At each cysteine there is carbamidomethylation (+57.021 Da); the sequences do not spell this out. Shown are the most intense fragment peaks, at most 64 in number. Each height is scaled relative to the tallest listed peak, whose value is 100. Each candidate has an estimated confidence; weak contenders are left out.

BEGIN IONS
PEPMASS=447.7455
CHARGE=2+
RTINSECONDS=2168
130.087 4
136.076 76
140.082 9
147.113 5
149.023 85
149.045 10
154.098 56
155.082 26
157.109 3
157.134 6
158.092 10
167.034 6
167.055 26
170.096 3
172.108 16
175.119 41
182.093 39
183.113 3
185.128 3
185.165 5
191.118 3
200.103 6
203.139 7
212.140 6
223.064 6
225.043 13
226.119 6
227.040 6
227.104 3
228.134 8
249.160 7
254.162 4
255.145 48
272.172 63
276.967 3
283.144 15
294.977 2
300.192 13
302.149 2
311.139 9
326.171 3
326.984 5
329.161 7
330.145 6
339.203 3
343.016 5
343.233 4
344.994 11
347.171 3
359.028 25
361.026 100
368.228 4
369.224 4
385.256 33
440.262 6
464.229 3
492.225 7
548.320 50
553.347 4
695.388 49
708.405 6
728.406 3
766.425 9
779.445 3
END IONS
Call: QAFYIPR - 99%
Elemental formula: C43H63N11O10
Calculated mass: 893.4759 Da
Precursor error: +0.6 ppm
Share of listed intensity explained: 49%
Bonds covered: 6 of 6
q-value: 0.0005
Measured neutral mass: 893.476 Da
Stretches of unproven order: none
Peak assignments:
| m/z | ion |
|---|---|
| 175.119 | y1 +R |
| 272.172 | y2 +P |
| 385.256 | y3 +I |
| 548.320 | y4 +Y |
| 695.388 | y5 +F |
| 766.425 | y6 +A |
| 200.103 | b2 +QA |
| 347.171 | b3 +F |
| 157.109 | y1-H2O |
| 158.092 | y1-NH3 |
| 254.162 | y2-H2O |
| 255.145 | y2-NH3 |
| 368.228 | y3-NH3 |
| 182.093 | b2-H2O |
| 329.161 | b3-H2O |
| 330.145 | b3-NH3 |
| 492.225 | b4-H2O |
| 172.108 | a2 |
| 283.144 | int FY-CO |
| 311.139 | int FY |
| 136.076 | imm Y |

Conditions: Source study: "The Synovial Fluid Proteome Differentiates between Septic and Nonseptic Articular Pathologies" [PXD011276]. Source species: Equus caballus. Recorded for this sample: material: synovial fluid; health: healthy; collection: post mortem, abattoir; extract: ProteoMiner low-abundance protein enrichment, on-bead tryptic digest. Enzyme: trypsin. The mass spectrometer was Q Exactive.